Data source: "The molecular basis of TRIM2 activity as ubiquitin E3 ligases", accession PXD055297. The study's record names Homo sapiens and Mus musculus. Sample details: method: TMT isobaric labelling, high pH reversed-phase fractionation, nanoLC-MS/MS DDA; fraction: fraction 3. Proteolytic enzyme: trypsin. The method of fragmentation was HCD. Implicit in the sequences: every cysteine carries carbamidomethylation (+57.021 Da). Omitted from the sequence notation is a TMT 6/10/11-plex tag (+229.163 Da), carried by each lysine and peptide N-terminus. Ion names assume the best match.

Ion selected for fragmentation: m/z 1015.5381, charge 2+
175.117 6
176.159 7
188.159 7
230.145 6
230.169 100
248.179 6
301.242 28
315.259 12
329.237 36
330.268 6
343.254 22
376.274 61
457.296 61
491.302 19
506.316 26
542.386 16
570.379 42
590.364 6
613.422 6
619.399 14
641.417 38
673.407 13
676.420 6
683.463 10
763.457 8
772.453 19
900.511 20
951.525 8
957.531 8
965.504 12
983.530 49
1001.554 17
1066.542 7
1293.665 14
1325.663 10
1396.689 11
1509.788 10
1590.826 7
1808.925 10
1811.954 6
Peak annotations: {"376.27": "y1", "491.30": "y2", "590.36": "y3", "329.24": "b1", "457.30": "b2", "570.38": "b3", "641.42": "b4", "772.45": "b5", "900.51": "b6", "1001.55": "b7", "1293.67": "b9", "673.41": "y4-CH4SO", "965.50": "y6-CH4SO", "1325.66": "y9-CH4SO", "1396.69": "y10-CH4SO", "301.24": "a1", "542.39": "a3", "613.42": "a4", "983.53": "precursor-CH4SO^2", "230.17": "whole tag"}
Peptide: VQLAMQTYEM[Oxidation]VDK (confidence 99%)
Mods: oxidation on M10; Matched intensity: 75%; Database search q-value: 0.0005